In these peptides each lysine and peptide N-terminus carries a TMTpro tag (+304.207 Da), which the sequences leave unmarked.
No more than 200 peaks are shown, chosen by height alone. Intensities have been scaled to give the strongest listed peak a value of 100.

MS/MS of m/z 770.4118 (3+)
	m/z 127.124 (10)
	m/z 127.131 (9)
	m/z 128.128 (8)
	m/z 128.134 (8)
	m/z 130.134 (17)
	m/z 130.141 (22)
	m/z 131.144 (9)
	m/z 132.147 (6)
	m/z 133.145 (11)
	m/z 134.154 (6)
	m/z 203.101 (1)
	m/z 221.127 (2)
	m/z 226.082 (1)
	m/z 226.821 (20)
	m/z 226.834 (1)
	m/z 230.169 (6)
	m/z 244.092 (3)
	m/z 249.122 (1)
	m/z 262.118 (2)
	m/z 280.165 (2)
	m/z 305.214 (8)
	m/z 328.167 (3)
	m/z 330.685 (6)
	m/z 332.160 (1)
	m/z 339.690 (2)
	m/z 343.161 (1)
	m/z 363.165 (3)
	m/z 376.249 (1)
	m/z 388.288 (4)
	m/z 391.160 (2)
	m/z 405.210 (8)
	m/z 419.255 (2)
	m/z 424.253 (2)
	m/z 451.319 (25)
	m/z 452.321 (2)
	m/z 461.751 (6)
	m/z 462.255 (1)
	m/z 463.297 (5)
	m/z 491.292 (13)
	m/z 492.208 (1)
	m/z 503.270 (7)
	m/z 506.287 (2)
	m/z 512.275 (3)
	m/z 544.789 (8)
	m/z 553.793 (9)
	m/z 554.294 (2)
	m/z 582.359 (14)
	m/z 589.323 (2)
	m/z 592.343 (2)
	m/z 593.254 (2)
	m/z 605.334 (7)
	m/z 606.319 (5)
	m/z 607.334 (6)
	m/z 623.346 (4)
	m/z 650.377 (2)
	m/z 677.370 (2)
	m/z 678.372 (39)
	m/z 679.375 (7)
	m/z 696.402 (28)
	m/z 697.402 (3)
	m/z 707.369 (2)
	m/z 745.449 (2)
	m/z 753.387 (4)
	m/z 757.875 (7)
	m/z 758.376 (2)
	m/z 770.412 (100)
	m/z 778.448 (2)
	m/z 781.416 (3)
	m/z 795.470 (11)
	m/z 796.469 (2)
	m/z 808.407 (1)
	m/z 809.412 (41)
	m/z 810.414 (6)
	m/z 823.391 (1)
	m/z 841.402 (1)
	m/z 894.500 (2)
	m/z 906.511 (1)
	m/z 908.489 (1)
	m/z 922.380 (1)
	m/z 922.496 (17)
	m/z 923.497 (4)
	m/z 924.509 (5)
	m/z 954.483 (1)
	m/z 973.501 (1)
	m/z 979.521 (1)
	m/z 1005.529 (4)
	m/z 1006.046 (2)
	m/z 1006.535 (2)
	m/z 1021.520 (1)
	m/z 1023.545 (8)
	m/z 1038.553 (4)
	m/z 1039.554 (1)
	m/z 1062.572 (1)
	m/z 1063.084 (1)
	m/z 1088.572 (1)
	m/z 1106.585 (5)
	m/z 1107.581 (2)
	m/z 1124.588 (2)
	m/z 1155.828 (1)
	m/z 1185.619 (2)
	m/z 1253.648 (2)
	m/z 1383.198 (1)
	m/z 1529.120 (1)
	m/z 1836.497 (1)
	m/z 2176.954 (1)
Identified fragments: 127.124 [reporter] | 127.131 [reporter] | 128.128 [reporter] | 128.134 [reporter] | 130.134 [reporter] | 130.141 [reporter] | 131.144 [reporter] | 132.147 [reporter] | 133.145 [reporter] | 134.154 [reporter] | 203.101 [int TT] | 221.127 [int TF-CO] | 226.082 [int NE-H2O] | 244.092 [int NE] | 249.122 [int TF] | 262.118 [int FN] | 305.214 [whole tag] | 343.161 [int NEV] | 363.165 [int TFN] | 391.160 [int FNE] | 419.255 [b1] | 451.319 [y1] | 452.321 [y1 13C] | 492.208 [int TFNE] | 506.287 [b2] | 582.359 [y2] | 589.323 [b3-H2O] | 607.334 [b3] | 650.377 [a4] | 678.372 [b4] | 679.375 [b4 13C] | 696.402 [y3] | 697.402 [y3 13C] | 770.412 [parent+++] | 778.448 [y4-NH3] | 781.416 [a5] | 795.470 [y4] | 796.469 [y4 13C] | 809.412 [b5] | 810.414 [b5 13C] | 894.500 [a6] | 922.496 [b6] | 923.497 [b6 13C] | 924.509 [y5] | 1005.529 [b7-H2O] | 1006.535 [b7-H2O 13C] | 1021.520 [y6-NH3] | 1023.545 [b7] | 1038.553 [y6] | 1039.554 [y6 13C] | 1106.585 [b8-H2O] | 1107.581 [b8-H2O 13C] | 1124.588 [b8] | 1185.619 [y7] | 1253.648 [b9-H2O]
Best candidate: NSTAMLTTFNEVNMK
Confidence in the match: 99%
Alternatives: none close
Mods: only the fixed ones
Monoisotopic mass: 2308.2052 Da
Mass error: +3.6 ppm
Matched intensity: 74%
Residues the ladder does not order: none

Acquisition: Protein cleavage by trypsin. The instrument used was Orbitrap Fusion Lumos.